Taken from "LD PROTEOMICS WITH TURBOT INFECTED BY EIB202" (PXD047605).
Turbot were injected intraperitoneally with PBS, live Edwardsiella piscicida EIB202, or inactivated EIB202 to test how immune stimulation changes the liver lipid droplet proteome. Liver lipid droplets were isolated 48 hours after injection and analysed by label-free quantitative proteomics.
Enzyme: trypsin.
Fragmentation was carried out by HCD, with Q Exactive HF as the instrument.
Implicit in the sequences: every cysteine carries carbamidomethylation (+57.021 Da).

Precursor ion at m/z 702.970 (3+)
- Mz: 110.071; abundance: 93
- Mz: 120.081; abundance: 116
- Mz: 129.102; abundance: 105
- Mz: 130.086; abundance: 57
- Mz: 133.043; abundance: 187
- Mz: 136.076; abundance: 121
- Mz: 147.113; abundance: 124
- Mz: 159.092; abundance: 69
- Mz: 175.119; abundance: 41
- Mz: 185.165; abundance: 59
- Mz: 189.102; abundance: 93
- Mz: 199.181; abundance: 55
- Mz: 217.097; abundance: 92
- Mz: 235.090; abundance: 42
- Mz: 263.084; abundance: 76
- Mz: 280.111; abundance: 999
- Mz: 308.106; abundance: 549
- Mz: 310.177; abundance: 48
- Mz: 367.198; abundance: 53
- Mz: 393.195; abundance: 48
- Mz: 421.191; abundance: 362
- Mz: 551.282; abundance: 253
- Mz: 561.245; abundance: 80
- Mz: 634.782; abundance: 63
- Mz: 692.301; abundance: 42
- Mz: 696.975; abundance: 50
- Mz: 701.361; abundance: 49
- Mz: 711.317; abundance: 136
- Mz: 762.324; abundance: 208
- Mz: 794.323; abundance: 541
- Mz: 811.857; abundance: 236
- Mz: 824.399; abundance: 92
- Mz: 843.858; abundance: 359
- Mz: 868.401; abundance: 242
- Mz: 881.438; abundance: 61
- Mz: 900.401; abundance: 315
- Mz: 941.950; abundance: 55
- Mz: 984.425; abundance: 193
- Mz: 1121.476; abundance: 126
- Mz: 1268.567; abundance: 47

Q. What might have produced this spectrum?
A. CFLVGM(+15.99)DFHCLCPSGYK
Posterior probability: 0.99

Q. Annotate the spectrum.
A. immonium H at 110.07; immonium F at 120.08; y1-H2O at 129.10; y1-NH3 at 130.09; a1 at 133.04; immonium Y at 136.08; y1 at 147.11; a2 at 280.11; b2 at 308.11; y2 at 310.18; y3 at 367.20; a3 at 393.20; b3 at 421.19; y5 at 551.28; y9(2+) at 561.25; y10(2+) at 634.78; y11(2+) at 692.30; y6 at 711.32; y13-CH4SO(2+) at 762.32; y13(2+) at 794.32; y14-CH4SO(2+) at 811.86; y7 at 824.40; y14(2+) at 843.86; y15-CH4SO(2+) at 868.40; y15(2+) at 900.40; y8 at 984.43; y9 at 1121.48; y10 at 1268.57

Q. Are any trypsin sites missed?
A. There are none.

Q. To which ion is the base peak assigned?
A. m/z 280.111 is a2: the first 2 residues (CF), charge 1+, minus CO.

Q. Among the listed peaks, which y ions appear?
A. y1, y2, y3, y5, y6, y7, y8, y9, y10, y11, y13, y14 and y15.